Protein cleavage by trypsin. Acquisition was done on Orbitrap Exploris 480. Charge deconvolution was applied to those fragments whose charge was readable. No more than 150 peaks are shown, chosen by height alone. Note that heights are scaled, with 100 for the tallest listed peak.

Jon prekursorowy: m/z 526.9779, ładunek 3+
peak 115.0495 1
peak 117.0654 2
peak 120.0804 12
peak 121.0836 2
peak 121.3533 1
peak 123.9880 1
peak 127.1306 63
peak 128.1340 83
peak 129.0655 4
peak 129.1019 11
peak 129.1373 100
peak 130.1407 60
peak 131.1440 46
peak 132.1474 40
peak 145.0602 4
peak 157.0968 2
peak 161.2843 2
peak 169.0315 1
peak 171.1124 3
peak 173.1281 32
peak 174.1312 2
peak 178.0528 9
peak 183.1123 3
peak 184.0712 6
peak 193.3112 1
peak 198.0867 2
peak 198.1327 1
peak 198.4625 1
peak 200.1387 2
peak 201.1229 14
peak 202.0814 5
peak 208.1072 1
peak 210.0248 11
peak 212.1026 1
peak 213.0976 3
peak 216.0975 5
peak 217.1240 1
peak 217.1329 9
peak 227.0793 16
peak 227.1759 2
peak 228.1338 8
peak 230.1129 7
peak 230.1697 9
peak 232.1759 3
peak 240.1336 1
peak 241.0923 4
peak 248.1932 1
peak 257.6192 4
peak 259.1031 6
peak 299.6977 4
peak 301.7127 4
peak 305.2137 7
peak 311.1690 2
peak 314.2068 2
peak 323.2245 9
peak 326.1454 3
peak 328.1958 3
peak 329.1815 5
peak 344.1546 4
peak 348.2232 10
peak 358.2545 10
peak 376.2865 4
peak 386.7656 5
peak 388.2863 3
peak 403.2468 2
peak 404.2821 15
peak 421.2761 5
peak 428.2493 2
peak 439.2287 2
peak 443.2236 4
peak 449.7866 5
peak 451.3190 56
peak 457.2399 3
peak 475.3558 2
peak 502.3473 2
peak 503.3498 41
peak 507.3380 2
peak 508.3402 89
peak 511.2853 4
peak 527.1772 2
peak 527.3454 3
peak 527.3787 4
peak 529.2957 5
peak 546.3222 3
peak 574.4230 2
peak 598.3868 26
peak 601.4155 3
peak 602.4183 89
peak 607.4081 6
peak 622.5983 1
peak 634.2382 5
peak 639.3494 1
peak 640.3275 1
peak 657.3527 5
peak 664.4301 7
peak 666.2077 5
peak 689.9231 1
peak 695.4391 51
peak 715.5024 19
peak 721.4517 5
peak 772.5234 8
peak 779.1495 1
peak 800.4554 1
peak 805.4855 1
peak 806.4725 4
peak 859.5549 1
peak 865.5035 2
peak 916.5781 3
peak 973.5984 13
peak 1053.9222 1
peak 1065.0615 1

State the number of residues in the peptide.
11 residues in total.

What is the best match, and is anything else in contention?
#1 SLINTQVQPFK[TMTpro] 99%

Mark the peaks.
mz,ion
129.1373,reporter ion
128.1340,reporter ion
127.1306,reporter ion
130.1407,reporter ion
451.3190,y1
695.4391,y3
131.1440,reporter ion
132.1474,reporter ion
173.1281,a2
598.3868,y2
201.1229,b2
120.0804,immonium F
348.2232,y3^2
305.2137,tag ion
529.2957,b5
657.3527,b6
329.1815,internal INT
344.1546,internal NTQ
443.2236,internal NTQV
511.2853,b5-18
806.4725,y4-17
299.6977,y2^2
183.1123,b2-18
326.1454,internal NTQ-18
457.2399,internal INTQ
314.2068,b3
311.1690,internal INT-18
121.0836,immonium F iso1
174.1312,a2 iso1
428.2493,b4
640.3275,b6-17
805.4855,y4-18
639.3494,b6-18

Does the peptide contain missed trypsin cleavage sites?
Zero missed sites.

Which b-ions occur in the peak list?
b2, b3, b4, b5 and b6.